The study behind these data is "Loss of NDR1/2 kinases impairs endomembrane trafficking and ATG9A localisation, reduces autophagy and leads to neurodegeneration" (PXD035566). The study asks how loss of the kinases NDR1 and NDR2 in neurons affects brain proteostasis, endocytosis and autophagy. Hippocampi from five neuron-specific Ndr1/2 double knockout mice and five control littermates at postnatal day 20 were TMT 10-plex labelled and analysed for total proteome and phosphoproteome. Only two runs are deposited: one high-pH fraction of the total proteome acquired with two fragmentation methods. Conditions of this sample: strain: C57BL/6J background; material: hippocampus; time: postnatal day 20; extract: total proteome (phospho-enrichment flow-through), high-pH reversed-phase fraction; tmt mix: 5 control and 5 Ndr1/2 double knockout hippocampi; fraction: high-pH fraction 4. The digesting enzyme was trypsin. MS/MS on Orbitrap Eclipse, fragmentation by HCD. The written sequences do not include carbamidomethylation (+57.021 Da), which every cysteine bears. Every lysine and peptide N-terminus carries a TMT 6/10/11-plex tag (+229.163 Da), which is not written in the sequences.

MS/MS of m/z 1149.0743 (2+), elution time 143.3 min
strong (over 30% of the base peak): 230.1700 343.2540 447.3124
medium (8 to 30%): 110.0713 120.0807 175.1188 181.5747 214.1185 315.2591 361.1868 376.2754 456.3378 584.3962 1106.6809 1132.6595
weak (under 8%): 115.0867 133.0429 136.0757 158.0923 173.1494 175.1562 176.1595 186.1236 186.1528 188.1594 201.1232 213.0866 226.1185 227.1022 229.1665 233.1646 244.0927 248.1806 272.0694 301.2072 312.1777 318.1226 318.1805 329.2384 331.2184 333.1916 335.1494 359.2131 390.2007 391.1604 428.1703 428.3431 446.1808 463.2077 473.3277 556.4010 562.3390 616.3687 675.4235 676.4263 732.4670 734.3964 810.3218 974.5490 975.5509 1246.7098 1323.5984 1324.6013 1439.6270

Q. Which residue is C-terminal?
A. Residue: arginine (R).

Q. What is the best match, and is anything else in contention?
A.
1) LLQFQDLTGIESMEQCR - 0.99

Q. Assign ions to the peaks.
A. y1 (175.1188); y2 (335.1494); y3 (463.2077); y6 (810.3218); y11 (1323.5984); b1 (343.2540); b2 (456.3378); b3 (584.3962); b6 (974.5490); y1-NH3 (158.0923); y2-NH3 (318.1226); y3-NH3 (446.1808); a1 (315.2591); a2 (428.3431); a3 (556.4010); internal FQD (391.1604); immonium F (120.0807); immonium C(cam) (133.0429); cleaved tag (230.1700)

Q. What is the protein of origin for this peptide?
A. FAS-associated factor 2 (Faf2, Q3TDN2), residues 17 to 33.

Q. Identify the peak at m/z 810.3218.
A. The peak at m/z 810.3218 comes from y6, that is, the last 6 residues (SMEQCR), charge 1+.